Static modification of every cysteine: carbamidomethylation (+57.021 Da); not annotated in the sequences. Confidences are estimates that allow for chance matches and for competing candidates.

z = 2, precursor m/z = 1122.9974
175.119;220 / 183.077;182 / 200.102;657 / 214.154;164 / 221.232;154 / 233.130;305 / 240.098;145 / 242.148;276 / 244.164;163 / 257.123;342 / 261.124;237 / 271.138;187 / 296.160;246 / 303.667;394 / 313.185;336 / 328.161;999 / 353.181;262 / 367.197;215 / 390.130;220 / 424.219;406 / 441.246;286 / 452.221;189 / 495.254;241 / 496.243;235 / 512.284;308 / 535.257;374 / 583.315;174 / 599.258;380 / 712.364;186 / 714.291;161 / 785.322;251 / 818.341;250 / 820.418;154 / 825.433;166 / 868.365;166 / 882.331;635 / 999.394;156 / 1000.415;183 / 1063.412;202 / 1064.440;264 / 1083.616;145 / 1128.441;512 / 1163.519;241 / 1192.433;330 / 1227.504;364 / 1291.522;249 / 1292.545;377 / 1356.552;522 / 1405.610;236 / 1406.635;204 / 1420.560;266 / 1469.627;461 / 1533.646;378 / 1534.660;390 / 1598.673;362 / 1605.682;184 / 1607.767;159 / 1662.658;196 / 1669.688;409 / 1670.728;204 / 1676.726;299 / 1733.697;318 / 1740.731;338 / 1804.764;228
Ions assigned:
mz,ion
175.119,y1 +R
452.221,y3 +YN
599.258,y4 +M(ox)
714.291,y5 +D
785.322,y6 +A
1063.412,y8 +M(ox)M
1192.433,y9 +E
1291.522,y10 +V
1420.560,y11 +E
1533.646,y12 +L
1662.658,y13 +E
1733.697,y14 +A
1804.764,y15 +A
200.102,b2 +AQ
328.161,b3 +Q
441.246,b4 +L
512.284,b5 +A
583.315,b6 +A
712.364,b7 +E
825.433,b8 +L
999.394,y8-CH4SO
1128.441,y9-CH4SO
1227.504,y10-CH4SO
1356.552,y11-CH4SO
1598.673,y13-CH4SO
183.077,b2-NH3
424.219,b4-NH3
495.254,b5-NH3
313.185,int. QLA
1534.660,y12 M+1
Sequences that fit:
#1 AQQLAAELEVEM(ox)MADM(ox)YNR - 50%
#2 AQQLAAELEVEMM(ox)ADM(ox)YNR - 45%
Localization is not certain.
Source protein: Mitochondrial import inner membrane translocase subunit Tim10 (TIMM10, P62072); Organism: Homo sapiens

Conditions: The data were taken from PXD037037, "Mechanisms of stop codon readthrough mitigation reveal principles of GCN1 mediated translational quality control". The study covers Caenorhabditis elegans and Homo sapiens. Proteolysis: trypsin. Fragmentation was carried out by HCD, with Q Exactive HF as the instrument.